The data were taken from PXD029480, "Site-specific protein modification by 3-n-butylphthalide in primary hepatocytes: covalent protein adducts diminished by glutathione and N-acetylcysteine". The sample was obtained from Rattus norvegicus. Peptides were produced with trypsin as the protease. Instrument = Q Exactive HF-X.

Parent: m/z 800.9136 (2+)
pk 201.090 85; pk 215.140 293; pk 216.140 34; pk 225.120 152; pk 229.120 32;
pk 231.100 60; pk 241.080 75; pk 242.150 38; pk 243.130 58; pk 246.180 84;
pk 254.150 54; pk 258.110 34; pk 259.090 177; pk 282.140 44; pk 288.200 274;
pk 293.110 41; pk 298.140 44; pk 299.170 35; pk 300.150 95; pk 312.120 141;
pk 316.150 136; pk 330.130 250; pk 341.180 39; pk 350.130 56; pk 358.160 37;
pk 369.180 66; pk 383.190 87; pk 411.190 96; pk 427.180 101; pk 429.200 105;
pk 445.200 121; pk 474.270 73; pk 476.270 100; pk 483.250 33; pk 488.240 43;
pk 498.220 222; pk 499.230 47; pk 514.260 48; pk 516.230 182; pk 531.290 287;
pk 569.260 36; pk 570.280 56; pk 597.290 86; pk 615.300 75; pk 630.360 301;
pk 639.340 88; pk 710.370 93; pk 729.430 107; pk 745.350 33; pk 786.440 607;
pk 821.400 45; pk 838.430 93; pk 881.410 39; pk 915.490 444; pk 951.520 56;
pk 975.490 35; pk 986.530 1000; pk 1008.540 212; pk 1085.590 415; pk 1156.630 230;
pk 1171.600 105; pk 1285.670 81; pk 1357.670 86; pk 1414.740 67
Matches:
1) SVEEAVAEGVVGGEIR | 99%
Formula: C67H113N19O26; Calculated monoisotopic mass: 1599.8104 Da; Error: +1.4 ppm; Bonds covered: 12 of 15; Source protein: Epiplakin 1 (Eppk1, A0A8I6AHY5); Residues: 4350-4365; Taxon: Rattus norvegicus; Stretches of unproven order: S1-V2, G13-E14, I15-R16
Fragment matches: 288.200: y_2; 474.270: y_4; 531.290: y_5; 630.360: y_6; 729.430: y_7; 786.440: y_8; 915.490: y_9; 986.530: y_10; 1085.590: y_11; 1156.630: y_12; 1285.670: y_13; 1414.740: y_14; 316.150: b_3; 445.200: b_4; 516.230: b_5; 615.300: b_6; 514.260: y_5-NH3; 298.140: b_3-H2O; 427.180: b_4-H2O; 498.220: b_5-H2O; 597.290: b_6-H2O; 229.120: int. VE; 242.150: int. AVA; 258.110: int. AEG; 312.120: int. EEA-H2O; 330.130: int. EEA; 358.160: int. VEE; 429.200: int. VEEA